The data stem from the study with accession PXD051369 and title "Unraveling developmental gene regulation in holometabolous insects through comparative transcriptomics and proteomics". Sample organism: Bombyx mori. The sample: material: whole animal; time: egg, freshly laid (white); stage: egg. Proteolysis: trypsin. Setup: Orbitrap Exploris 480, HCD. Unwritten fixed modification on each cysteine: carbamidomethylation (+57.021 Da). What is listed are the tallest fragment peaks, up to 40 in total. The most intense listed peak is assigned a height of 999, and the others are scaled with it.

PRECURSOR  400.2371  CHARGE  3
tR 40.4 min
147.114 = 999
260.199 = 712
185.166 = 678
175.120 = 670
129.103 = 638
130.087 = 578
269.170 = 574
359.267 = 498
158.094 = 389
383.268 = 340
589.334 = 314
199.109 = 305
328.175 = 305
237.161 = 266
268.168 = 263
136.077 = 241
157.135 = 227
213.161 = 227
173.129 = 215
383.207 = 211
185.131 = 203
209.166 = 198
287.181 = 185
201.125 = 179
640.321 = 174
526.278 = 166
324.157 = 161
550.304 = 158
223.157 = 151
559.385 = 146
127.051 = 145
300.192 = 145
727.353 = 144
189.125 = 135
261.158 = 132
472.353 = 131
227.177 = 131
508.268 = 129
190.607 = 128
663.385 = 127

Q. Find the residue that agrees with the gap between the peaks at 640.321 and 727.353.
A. Between the peaks lies a gap of 87.032, matching serine (S), for which the residue mass is 87.032.

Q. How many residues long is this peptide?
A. Residue count: 11.

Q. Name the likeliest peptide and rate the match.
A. GNRPTNSIVLK
Confidence: 0.99
Could also be: none in contention

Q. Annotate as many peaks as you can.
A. y1-H2O at 129.103; y1-NH3 at 130.087; y1 at 147.114; y2 at 260.199; int. SIV at 300.192; b3 at 328.175; y3 at 359.267; y4 at 472.353; b5-H2O at 508.268; b5 at 526.278; y5 at 559.385; b6 at 640.321; b7 at 727.353

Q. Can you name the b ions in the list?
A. b3, b5, b6 and b7.